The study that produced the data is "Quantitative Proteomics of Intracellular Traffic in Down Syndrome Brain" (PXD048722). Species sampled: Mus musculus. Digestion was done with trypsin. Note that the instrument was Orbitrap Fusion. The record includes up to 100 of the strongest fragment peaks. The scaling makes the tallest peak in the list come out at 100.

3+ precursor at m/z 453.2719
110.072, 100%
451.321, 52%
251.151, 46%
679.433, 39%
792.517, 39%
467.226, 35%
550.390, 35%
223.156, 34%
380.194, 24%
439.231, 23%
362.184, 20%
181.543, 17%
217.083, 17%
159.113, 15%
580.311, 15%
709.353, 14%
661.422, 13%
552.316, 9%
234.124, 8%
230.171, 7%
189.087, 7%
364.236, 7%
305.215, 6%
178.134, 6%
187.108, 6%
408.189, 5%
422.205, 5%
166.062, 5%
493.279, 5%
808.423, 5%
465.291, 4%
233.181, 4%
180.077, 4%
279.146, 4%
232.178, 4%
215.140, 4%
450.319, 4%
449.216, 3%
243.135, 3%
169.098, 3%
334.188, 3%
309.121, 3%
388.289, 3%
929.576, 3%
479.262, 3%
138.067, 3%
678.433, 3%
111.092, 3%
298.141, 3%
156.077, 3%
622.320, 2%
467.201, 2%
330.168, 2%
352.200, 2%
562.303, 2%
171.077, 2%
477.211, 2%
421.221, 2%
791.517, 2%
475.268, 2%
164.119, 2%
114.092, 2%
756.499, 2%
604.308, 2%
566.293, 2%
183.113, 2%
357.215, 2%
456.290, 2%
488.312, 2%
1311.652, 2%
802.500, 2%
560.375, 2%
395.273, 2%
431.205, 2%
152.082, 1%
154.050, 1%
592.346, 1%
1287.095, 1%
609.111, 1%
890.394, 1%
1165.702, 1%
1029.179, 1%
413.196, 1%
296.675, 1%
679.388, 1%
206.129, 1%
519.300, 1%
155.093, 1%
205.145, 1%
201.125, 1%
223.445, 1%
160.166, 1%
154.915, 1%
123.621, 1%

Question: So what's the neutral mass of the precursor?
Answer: 1356.794 Da, which is the difference m/z − 1.00728 multiplied by 3.

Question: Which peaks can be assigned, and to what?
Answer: 110.072 Imm-H, 451.321 y1, 251.151 internal LH, 679.433 y3, 792.517 y4, 467.226 internal SELH, 550.390 y2, 223.156 internal LH-CO, 380.194 internal ELH, 362.184 internal ELH-H2O, 217.083 internal SE, 159.113 a2, 661.422 y3-H2O, 189.087 internal SE-CO, 364.236 internal LHL, 305.215 whole tag, 187.108 b2, 493.279 internal ELHL, 808.423 b7, 465.291 y5^2, 215.140 internal EL-CO, 243.135 internal EL, 169.098 b2-H2O, 929.576 y5, 479.262 internal HLEV, 298.141 b3-H2O, 330.168 internal SEL, 566.293 b5, 456.290 y5-H2O^2

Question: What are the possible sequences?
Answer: VSELHLEVK[TMTpro] [near certain]